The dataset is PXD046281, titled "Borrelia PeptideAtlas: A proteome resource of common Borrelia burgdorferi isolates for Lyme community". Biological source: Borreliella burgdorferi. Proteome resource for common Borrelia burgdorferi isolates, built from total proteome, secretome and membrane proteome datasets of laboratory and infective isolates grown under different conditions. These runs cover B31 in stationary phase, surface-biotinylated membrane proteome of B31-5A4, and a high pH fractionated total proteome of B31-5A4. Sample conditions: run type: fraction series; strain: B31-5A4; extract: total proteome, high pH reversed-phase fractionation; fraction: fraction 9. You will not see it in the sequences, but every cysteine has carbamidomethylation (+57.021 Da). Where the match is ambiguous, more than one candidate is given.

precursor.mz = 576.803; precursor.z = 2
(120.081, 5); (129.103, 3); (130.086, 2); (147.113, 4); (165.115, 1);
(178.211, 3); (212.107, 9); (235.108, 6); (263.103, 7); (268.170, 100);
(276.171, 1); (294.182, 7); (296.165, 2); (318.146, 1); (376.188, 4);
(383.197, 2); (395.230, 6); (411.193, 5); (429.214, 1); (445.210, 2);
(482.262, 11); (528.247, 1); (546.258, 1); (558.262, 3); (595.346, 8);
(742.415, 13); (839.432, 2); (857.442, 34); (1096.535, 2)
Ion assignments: no assignments
Suggested sequence: unidentified